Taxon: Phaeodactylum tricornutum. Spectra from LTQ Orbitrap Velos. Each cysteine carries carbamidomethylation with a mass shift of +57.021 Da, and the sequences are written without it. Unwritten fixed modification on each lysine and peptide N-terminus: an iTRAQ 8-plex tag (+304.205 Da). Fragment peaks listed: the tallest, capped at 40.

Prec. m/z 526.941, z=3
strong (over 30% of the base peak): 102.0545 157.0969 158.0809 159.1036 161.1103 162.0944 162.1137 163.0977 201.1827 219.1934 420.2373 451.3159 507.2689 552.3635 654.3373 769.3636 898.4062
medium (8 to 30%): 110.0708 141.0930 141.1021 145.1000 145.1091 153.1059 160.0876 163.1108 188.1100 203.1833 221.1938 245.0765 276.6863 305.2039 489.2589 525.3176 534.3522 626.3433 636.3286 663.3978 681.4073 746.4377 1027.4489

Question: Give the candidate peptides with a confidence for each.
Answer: DSFDEETK, 0.99

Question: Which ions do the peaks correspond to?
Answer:
  102.0545 imm E
  245.0765 internal DE
  276.6863 y2++
  420.2373 b1
  451.3159 y1
  489.2589 b2-H2O
  507.2689 b2
  534.3522 y2-H2O
  552.3635 y2
  626.3433 a3
  636.3286 b3-H2O
  654.3373 b3
  663.3978 y3-H2O
  681.4073 y3
  769.3636 b4
  898.4062 b5
  1027.4489 b6

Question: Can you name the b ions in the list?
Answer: b1, b2, b3, b4, b5 and b6.

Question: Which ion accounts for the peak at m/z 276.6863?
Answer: The peak at m/z 276.6863 belongs to y2++, i.e. the last 2 residues (TK), charge 2+.

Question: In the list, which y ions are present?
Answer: y1, y2 and y3.